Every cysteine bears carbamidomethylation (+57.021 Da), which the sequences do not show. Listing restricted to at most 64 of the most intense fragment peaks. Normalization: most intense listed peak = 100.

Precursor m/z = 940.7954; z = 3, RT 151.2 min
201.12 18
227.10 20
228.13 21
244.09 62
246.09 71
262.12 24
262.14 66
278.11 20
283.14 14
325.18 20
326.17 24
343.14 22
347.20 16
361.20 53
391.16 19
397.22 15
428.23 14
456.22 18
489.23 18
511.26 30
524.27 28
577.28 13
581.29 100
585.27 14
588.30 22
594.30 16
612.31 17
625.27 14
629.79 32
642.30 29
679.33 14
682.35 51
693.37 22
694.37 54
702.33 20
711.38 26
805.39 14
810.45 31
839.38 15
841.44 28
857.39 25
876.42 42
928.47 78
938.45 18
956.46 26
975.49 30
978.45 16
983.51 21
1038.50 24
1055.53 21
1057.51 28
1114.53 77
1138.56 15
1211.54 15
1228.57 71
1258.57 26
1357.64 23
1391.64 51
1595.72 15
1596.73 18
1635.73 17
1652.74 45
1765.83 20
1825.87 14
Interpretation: MNPLWNTVVIGGFYNGESFLGYVDK
Confidence in the match: secure
Share of listed intensity explained: 67%; Precursor neutral mass: 2819.364 Da
Explained peaks: [(201.12, "int(TV)"), (228.13, "int(IGG)"), (246.09, "b2"), (262.12, "int(GGF)"), (262.14, "y2"), (278.11, "int(YN)"), (325.18, "int(NPL)"), (343.14, "b3"), (361.20, "y3"), (397.22, "int(PLW)"), (428.23, "a4"), (456.22, "b4"), (511.26, "int(NPLW)"), (524.27, "y4"), (581.29, "y5"), (612.31, "int(PLWNT)"), (625.27, "b5-NH3"), (642.30, "b5"), (694.37, "y6"), (711.38, "int(PLWNTV)"), (839.38, "b7-H2O"), (841.44, "y7"), (857.39, "b7"), (928.47, "y8"), (938.45, "b8-H2O"), (956.46, "b8"), (1038.50, "b9-NH3"), (1055.53, "b9"), (1057.51, "y9"), (1114.53, "y10"), (1211.54, "y11-NH3"), (1228.57, "y11"), (1391.64, "y12"), (1595.72, "y14"), (1596.73, "y14 isotope"), (1635.73, "y15-NH3"), (1652.74, "y15"), (1765.83, "y16")]

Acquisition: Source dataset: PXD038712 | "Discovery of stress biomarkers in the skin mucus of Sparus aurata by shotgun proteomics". The biological material was derived from Sparus aurata. Sample conditions: material: skin mucus; treatment: hypoxia. The protease here was trypsin. The spectra were recorded on Q Exactive.